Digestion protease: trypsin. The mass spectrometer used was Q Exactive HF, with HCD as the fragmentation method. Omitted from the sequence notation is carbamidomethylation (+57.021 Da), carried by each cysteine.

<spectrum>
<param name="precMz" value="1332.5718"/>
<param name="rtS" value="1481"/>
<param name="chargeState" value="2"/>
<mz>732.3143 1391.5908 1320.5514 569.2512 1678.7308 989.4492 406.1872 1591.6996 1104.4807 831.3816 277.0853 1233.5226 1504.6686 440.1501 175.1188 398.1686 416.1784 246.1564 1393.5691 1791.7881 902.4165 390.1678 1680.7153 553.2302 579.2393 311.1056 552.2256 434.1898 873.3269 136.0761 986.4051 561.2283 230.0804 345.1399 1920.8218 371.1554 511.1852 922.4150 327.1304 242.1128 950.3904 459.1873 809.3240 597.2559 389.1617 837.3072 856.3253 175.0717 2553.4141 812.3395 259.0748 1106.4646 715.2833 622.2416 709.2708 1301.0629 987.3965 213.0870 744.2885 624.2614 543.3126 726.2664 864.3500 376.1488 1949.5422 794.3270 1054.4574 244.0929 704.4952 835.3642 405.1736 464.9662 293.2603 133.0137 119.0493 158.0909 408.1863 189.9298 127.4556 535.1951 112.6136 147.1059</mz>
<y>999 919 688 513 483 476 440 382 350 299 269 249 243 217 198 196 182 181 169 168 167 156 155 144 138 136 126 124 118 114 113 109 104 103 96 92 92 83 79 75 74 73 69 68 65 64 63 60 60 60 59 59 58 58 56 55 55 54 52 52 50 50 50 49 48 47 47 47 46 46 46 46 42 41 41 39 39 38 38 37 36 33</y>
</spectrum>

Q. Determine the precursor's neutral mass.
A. Taking the proton mass 1.00728 off the m/z and then multiplying by 2 gives 2663.129 Da.

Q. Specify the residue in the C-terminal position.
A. Arginine, R.

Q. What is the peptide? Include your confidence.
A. SSSTAYMDLSSLTSEDSAVYYCAR [almost certain]

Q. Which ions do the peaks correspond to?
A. 175.1188 y1; 246.1564 y2; 406.1872 y3; 569.2512 y4; 732.3143 y5; 831.3816 y6; 902.4165 y7; 989.4492 y8; 1104.4807 y9; 1233.5226 y10; 1320.5514 y11; 175.0717 b2; 434.1898 b5; 597.2559 b6; 158.0909 y1-NH3; 389.1617 y3-NH3; 552.2256 y4-NH3; 715.2833 y5-NH3; 244.0929 b3-H2O; 345.1399 b4-H2O; 416.1784 b5-H2O; 579.2393 b6-H2O; 136.0761 imm(Y)